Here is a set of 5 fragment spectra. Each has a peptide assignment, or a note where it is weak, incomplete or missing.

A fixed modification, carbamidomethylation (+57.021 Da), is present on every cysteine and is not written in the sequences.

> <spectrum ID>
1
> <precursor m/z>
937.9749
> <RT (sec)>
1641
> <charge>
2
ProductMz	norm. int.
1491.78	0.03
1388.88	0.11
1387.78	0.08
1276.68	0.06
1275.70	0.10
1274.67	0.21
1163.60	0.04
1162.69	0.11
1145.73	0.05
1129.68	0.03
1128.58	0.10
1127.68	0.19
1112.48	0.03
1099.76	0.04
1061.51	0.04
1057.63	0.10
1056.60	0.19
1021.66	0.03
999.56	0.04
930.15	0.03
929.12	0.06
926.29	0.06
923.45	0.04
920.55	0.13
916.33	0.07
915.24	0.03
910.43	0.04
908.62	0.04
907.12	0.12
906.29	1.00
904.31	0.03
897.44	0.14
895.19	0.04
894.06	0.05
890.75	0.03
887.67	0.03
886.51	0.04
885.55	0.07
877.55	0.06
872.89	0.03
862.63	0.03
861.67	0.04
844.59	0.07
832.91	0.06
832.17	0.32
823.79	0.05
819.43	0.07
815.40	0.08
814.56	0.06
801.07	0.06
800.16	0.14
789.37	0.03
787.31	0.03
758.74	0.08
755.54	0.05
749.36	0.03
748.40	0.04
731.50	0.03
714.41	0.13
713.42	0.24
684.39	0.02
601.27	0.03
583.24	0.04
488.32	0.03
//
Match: PDM[Oxidation]KLFAGNATPELAQR (confidence 99%)
Molecular formula: C81H131N23O26S | Calculated monoisotopic mass: 1873.9356 Da | Share of listed intensity explained: 44% | Cleavages seen: 10 of 16
Explained peaks:
y15^2+	832.17
y6	713.42
y12	1274.67
y11	1127.68
y10	1056.60
y6 isotope	714.41
b11	1162.69
b13	1388.88
y11 isotope	1128.58
y12 isotope	1275.70
y10 isotope	1057.63
y13	1387.78
b7	819.43
y8	885.55
y7	814.56
parent-H2O^2+	929.12
y9	999.56
b6	748.40
y8 isotope	886.51
b11 isotope	1163.60
b10	1061.51
b5	601.27
b4	488.32
b6-NH3	731.50

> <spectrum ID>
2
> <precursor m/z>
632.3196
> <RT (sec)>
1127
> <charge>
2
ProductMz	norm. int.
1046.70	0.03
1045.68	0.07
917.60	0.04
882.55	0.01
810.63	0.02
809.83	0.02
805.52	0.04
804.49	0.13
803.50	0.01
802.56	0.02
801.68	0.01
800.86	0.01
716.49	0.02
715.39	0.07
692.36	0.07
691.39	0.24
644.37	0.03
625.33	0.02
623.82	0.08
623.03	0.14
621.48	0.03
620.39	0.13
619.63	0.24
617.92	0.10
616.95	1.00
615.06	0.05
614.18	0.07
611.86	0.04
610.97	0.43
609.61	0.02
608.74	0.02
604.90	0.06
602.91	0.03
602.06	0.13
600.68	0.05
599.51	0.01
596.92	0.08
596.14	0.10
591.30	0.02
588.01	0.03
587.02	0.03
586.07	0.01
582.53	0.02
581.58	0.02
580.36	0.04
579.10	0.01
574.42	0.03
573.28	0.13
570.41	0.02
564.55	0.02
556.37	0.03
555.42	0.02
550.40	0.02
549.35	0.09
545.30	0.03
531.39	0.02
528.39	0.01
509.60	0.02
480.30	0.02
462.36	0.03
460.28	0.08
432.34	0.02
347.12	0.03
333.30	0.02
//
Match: AM[Oxidation]QLIAASEGTR (confidence 99%)
Molecular formula: C51H90N16O19S | Calculated monoisotopic mass: 1262.6289 Da | Share of listed intensity explained: 30% | Cleavages seen: 7 of 11
Explained peaks:
y7	691.39
y8	804.49
b5	573.28
y6	620.39
y5	549.35
b4	460.28
y10	1045.68
b7	715.39
y7 isotope	692.36
y8 isotope	805.52
y9	917.60
y10 isotope	1046.70
y4	462.36
y6 isotope	621.48
b5 isotope	574.42
b5-NH3	556.37
b6	644.37
b3	347.12
a5	545.30
y5 isotope	550.40
b7 isotope	716.49

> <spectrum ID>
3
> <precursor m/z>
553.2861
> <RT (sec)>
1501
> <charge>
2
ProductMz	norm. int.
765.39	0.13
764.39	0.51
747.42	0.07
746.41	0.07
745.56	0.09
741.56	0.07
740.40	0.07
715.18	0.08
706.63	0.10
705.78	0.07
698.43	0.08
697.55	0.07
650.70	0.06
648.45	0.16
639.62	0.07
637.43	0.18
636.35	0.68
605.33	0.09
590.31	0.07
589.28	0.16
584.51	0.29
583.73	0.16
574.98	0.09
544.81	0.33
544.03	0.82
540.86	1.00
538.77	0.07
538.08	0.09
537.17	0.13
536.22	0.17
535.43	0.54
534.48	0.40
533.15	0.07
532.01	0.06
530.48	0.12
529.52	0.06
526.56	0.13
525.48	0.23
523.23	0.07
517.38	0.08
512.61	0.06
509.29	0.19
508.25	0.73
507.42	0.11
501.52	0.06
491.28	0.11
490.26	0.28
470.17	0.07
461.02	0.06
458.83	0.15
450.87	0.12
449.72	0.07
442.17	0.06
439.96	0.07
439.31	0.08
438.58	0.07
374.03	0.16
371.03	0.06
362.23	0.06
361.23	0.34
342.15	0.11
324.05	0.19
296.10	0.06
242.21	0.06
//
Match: VQIEANFER (confidence 95%)
Molecular formula: C48H76N14O16 | Calculated monoisotopic mass: 1104.5564 Da | Share of listed intensity explained: 15% | Cleavages seen: 1 of 8
Explained peaks:
parent-H2O^2+	544.03
y5	636.35
b5-H2O	523.23
y6-H2O	747.42
b4	470.17

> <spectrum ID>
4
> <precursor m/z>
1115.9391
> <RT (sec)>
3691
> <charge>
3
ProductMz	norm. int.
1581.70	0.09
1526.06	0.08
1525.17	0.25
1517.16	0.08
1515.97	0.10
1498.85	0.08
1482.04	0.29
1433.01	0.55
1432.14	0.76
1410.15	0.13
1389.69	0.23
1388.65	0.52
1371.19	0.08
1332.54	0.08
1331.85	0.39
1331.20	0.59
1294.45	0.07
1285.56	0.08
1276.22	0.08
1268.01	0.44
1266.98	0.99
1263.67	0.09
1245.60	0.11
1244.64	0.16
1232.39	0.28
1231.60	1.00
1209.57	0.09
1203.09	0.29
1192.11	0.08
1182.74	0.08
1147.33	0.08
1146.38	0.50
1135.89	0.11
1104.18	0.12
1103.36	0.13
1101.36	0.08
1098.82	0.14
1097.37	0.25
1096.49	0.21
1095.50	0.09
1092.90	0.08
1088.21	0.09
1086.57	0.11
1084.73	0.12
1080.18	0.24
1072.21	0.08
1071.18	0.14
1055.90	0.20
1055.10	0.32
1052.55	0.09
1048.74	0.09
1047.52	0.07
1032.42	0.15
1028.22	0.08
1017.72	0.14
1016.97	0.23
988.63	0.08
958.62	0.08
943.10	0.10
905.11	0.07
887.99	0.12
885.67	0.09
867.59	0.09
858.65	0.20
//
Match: ALLSVSDKAGIVEFAEALSQRGVELLSTGGTAR (confidence 90%)
Molecular formula: C145H245N41O49 | Calculated monoisotopic mass: 3344.7940 Da | Share of listed intensity explained: 46% | Cleavages seen: 13 of 32
Explained peaks:
y24^2+	1231.60
y25^2+	1266.98
y28^2+	1432.14
y26^2+	1331.20
y27^2+	1388.65
y22^2+	1146.38
y23^2+	1203.09
y30^2+	1525.17
y21^2+	1096.49
y17^2+	858.65
y20^2+	1032.42
b21-H2O^2+	1084.73
b9	885.67
y31^2+	1581.70
b9-H2O	867.59
y19^2+	958.62

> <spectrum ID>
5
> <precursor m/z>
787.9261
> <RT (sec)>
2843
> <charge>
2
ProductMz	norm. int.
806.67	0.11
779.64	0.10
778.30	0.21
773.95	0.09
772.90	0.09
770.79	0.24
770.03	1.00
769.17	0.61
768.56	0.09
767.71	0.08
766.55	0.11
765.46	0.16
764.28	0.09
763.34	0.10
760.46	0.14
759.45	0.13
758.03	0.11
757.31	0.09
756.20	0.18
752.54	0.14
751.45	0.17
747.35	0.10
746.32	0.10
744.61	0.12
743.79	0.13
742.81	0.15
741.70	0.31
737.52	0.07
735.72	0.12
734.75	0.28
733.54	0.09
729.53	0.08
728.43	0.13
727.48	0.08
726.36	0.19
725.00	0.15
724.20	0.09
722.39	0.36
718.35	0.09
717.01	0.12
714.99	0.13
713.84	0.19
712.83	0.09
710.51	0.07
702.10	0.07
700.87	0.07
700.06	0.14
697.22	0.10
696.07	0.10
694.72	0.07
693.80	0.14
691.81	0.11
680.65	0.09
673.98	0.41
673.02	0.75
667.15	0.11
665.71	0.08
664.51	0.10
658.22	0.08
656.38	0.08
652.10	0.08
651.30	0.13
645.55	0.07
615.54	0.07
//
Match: unidentified

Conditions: Proteolysis was carried out with trypsin. Setup: LTQ Orbitrap Elite, CID. The fragment scans are low resolution (about ±0.5 m/z).